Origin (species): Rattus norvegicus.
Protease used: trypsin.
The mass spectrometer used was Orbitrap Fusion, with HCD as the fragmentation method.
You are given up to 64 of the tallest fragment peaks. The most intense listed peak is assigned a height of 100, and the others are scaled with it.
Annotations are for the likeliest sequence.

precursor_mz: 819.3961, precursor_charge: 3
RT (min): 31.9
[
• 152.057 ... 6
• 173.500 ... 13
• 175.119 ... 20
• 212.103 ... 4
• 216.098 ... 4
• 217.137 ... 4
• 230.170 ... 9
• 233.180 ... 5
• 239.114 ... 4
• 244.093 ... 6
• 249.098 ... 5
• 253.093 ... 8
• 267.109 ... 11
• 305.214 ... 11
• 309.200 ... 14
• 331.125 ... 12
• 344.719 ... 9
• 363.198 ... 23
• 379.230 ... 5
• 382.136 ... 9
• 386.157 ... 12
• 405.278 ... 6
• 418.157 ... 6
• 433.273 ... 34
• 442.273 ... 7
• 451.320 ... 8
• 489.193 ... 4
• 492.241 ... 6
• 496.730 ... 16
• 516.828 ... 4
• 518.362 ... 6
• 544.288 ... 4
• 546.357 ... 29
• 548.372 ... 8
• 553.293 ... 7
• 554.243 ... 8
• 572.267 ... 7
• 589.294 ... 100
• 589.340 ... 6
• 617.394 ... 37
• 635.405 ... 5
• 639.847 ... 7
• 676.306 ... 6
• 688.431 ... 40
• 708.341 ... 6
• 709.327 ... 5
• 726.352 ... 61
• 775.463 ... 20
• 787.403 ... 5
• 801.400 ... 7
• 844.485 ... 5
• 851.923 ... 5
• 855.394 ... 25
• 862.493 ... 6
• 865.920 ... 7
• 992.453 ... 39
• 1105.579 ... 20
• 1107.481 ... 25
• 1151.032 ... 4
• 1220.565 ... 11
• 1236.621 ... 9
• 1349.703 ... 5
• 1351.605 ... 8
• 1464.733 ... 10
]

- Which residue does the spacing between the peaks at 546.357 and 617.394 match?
  The residue mass of alanine (A) is 71.037, which matches the gap of 71.037.

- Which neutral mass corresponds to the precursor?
  Evaluating 3 × (m/z − 1.00728) gives 2455.166 Da.

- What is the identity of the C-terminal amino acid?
  Arginine [R].

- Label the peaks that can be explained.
  y1 175.119
y3 363.198
y4 492.241
y5 589.294
y6 726.352
y7 855.394
y8 992.453
y8++ 496.730
y9 1107.481
y9++ 554.243
y10 1220.565
y11 1351.605
y11++ 676.306
b1 433.273
b2 546.357
b3 617.394
b4 688.431
b5 775.463
b6 862.493
b8 1105.579
b9 1236.621
b10 1349.703
b11 1464.733
b12++ 801.400
b13++ 865.920
y5-NH3 572.267
y6-H2O 708.341
y6-NH3 709.327
b6-H2O 844.485
a1 405.278
a2 518.362
SQ internal 216.098
HE-CO internal 239.114
QD internal 244.093
HE-H2O internal 249.098
DH internal 253.093
HE internal 267.109
SQD internal 331.125
DHE internal 382.136
SSQD internal 418.157
intact tag 305.214

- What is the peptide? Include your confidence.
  {"(tmtpro)-QLAASSQDMIDHEHPESTR": "99%"}

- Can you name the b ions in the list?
  b1, b2, b3, b4, b5, b6, b8, b9, b10, b11, b12 and b13.

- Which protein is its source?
  Spectrin beta chain, non-erythrocytic 2 (Sptbn2, Q9QWN8), residues 1646 to 1664.

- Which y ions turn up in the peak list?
  y1, y3, y4, y5, y6, y7, y8, y9, y10 and y11.

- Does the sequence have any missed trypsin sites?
  Missed cleavages: none.